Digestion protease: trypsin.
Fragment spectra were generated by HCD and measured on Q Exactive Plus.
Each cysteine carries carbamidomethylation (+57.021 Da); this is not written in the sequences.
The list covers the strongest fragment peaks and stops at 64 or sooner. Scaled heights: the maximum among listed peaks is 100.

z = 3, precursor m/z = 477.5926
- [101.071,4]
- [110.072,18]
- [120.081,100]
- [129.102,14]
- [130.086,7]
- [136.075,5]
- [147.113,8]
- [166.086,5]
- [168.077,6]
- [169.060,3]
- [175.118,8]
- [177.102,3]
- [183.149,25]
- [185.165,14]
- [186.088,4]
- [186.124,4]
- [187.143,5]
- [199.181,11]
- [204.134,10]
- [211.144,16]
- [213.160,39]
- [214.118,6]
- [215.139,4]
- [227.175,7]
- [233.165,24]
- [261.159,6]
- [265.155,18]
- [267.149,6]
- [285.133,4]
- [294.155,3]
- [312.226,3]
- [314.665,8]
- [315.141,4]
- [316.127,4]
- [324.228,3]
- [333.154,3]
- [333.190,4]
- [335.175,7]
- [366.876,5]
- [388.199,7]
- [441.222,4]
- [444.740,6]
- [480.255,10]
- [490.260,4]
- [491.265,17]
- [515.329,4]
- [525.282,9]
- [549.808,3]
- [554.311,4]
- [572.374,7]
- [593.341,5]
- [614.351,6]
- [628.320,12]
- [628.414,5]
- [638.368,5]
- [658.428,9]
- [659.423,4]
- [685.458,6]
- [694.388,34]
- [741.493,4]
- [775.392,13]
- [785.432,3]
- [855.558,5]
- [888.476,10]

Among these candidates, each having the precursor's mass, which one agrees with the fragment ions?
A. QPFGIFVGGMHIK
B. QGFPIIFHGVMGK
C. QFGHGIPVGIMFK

Answer: B

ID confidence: 0.99
Marked peaks: 120.081 (immonium F), 183.149 (internal PI-CO), 233.165 (internal IF-CO), 110.072 (immonium H), 491.265 (y_5), 211.144 (internal PI), 129.102 (y_1-H2O), 775.392 (y_7), 628.320 (y_6), 199.181 (internal II-CO), 888.476 (y_8), 204.134 (y_2), 525.282 (b_5-H2O), 147.113 (y_1), 314.665 (y_6++), 227.175 (internal II), 335.175 (y_3), 130.086 (y_1-NH3), 388.199 (y_7++), 444.740 (y_8++), 168.077 (b_2-H2O), 261.159 (internal IF), 638.368 (b_6-H2O), 366.876 (y_10+++), 490.260 (b_9-H2O++), 186.088 (b_2), 315.141 (b_3-H2O), 316.127 (b_3-NH3), 285.133 (internal FH), 441.222 (internal FHGV), 186.124 (y_2-H2O), 101.071 (a_1), 785.432 (b_7-H2O), 549.808 (y_10++), 294.155 (internal HGV), 169.060 (b_2-NH3), 333.154 (b_3), 324.228 (internal PII)